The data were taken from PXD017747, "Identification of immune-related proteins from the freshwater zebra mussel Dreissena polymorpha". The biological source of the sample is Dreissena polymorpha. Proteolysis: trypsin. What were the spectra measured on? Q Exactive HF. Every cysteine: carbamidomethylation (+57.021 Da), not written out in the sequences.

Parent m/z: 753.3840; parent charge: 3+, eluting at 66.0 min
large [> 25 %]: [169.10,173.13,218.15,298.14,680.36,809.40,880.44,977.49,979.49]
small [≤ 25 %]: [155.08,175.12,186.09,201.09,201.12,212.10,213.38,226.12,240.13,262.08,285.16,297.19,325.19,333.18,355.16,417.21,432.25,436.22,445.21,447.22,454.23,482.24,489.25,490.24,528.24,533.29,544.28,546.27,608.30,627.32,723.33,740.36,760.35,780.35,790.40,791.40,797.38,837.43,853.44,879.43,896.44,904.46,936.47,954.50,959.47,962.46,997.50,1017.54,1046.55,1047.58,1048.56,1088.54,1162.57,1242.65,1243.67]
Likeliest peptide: GPGLEK[Carbamyl]DGVTVGQPAEFTVDAK
Estimated probability: 90%
Modified residues: carbamylation on K6 | Molecular formula: C98H156N26O35 | Calculated monoisotopic mass: 2257.1226 Da | Mass error: +3.3 ppm | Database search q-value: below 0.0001 | Protein: Uncharacterized protein (DPMN_118122, A0A9D4JN80) | Location: 454-475 | Taxon: Dreissena polymorpha | Precursor neutral mass: 2257.130 Da | Order taken from the database: G1-P2, K6-D7, G12-Q13, A21-K22
Labelled peaks:
977.49: y9
979.49: b10-H2O
880.44: y8
680.36: y6
218.15: y2
298.14: internal PAE
169.10: internal PA
809.40: y7
489.25: y9++
533.29: y5
333.18: y3
201.12: y2-NH3
432.25: y4
490.24: b10-H2O++
1162.57: y11
454.23: b5
445.21: internal PAEF
997.50: b10
297.19: a4
186.09: internal GQ
879.43: b9-NH3
896.44: b9
212.10: b3
325.19: b4
155.08: b2
226.12: internal QP
723.33: b7-NH3
740.36: b7
201.09: internal AE
608.30: b6-NH3
797.38: b8
544.28: y10-H2O++
436.22: b5-H2O
285.16: internal VGQ
780.35: b8-NH3